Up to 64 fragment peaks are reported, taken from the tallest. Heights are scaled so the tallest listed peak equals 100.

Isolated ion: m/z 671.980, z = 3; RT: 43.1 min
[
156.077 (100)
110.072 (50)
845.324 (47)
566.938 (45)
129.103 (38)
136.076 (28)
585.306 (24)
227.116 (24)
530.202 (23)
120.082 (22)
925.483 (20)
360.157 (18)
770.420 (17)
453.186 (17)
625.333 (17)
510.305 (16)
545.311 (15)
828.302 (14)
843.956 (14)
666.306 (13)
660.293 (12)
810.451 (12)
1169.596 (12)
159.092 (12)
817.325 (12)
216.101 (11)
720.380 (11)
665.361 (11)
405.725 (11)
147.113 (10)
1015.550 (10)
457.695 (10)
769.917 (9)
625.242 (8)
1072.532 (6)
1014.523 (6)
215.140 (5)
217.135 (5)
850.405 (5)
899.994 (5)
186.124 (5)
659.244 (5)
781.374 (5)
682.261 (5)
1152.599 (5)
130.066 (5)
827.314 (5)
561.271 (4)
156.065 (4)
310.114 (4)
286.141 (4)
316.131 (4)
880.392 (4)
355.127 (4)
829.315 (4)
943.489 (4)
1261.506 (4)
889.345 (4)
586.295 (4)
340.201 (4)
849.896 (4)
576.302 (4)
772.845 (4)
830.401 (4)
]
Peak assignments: 156.077 [y1+ +H], 227.116 [y2+ +A], 340.201 [y3+ +L], 510.305 [y5+ +GL], 625.333 [y6+ +D], 810.451 [y8+ +GK], 405.725 [y8++], 925.483 [y9+ +D], 1072.532 [y10+ +F], 1169.596 [y11+ +P], 585.306 [y11++], 781.374 [y15++], 849.896 [y16++ +H], 566.938 [y16+++], 316.131 [b2+ +WE], 453.186 [b3+ +H], 625.242 [b5+ +GD], 682.261 [b6+ +G], 845.324 [b7+ +Y], 1261.506 [b11+], 576.302 [y11-H2O++], 772.845 [y15-NH3++], 827.314 [b7-H2O+], 817.325 [a7+], 666.306 [parent-NH3+++], 186.124 [internal GK], 286.141 [internal DGL], 310.114 [internal HGD], 360.157 [internal PFD], 110.072 [immonium H], 120.082 [immonium F], 136.076 [immonium Y], 159.092 [immonium W]
Candidate peptides:
1) WEHGDGYPFDGKDGLLAH | almost certain
Modifications: none
Chemical formula: C92H124N24O28
Theoretical neutral mass: 2012.9017 Da
Intensity explained: 67%
Backbone bonds with an ion: 14 of 17
Source protein: 72 kDa type IV collagenase (MMP2, P08253)
Protein positions: 176-193
Taxon: Homo sapiens
Measured neutral mass: 2012.918 Da

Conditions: Sample: Homo sapiens. Fragment ions were generated by HCD.